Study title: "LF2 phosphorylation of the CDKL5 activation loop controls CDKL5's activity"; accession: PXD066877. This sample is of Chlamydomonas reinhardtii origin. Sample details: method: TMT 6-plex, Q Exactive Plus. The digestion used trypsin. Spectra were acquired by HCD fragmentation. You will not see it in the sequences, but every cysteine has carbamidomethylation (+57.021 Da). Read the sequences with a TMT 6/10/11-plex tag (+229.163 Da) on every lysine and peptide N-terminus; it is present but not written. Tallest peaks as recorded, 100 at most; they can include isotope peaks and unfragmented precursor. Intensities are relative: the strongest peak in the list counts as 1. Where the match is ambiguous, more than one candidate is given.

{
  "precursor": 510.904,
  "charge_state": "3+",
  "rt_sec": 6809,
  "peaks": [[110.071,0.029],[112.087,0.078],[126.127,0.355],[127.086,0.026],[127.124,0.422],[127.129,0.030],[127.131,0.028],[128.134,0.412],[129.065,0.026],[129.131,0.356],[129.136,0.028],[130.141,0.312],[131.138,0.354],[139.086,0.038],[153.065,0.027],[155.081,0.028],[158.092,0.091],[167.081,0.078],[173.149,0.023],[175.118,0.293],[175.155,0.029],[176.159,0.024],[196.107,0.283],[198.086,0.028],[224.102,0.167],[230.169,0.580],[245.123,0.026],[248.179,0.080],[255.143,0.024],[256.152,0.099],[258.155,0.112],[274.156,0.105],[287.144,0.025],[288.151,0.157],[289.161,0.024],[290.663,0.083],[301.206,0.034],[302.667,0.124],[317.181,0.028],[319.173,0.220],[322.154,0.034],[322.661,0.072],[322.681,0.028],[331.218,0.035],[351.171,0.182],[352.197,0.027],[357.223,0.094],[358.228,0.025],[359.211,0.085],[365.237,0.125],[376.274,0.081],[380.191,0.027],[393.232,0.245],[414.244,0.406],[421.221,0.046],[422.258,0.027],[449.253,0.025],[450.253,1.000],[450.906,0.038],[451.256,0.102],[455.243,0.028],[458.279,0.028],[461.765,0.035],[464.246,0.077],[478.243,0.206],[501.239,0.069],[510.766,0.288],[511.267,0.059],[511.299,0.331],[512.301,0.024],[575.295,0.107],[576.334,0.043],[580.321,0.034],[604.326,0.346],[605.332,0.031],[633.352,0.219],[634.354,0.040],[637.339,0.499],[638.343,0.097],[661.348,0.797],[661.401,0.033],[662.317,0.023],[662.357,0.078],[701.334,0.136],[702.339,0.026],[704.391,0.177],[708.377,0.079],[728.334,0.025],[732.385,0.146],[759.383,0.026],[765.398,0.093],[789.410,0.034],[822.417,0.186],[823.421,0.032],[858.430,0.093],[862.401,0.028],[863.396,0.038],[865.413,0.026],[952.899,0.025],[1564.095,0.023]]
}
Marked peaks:
| m/z | ion |
|---|---|
| 112.087 | Imm-R-NH3 |
| 126.127 | reporter |
| 127.086 | internal-GP-CO |
| 127.124 | reporter |
| 127.129 | reporter |
| 127.131 | reporter |
| 128.134 | reporter |
| 129.065 | internal-GA |
| 129.131 | reporter |
| 129.136 | reporter |
| 130.141 | reporter |
| 131.138 | reporter |
| 153.065 | y2-NH3++ |
| 155.081 | internal-GP |
| 158.092 | y1-NH3 |
| 175.118 | y1 |
| 230.169 | intact tag |
| 256.152 | y5-CH4SO++ |
| 258.155 | y2-CH4SO |
| 288.151 | y5++ |
| 322.154 | y2 |
| 322.661 | y6-H3PO4++ |
| 351.171 | y7-H3PO4++ |
| 357.223 | y3-CH4SO |
| 358.228 | y3-CH4SO isotope |
| 365.237 | a1 |
| 393.232 | b1 |
| 414.244 | y4-CH4SO |
| 421.221 | y3 |
| 422.258 | a2 |
| 450.253 | b2 |
| 451.256 | b2 isotope |
| 478.243 | y4 |
| 511.299 | y5-CH4SO |
| 512.301 | y5-CH4SO isotope |
| 575.295 | y5 |
| 576.334 | a4 |
| 604.326 | b4 |
| 605.332 | b4 isotope |
| 633.352 | a5 |
| 634.354 | a5 isotope |
| 661.348 | b5 |
| 662.357 | b5 isotope |
| 701.334 | y7-H3PO4 |
| 702.339 | y7-H3PO4 isotope |
| 704.391 | a6 |
| 732.385 | b6 |
| 789.410 | b7 |
| 858.430 | b8-H3PO4 |
Sequences that fit:
- YGPGGAGS(+79.97)PGVM(+15.99)R (0.99)
Formula: C59[13C]4H101N17[15N]O22PS
Calculated mass: 1529.6901 Da
Intensity explained: 71%
Backbone bonds with an ion: 11 of 12
Protein's organism: Chlamydomonas reinhardtii
Measured neutral mass: 1529.690 Da
Order not fixed by the main ion series: P3-G4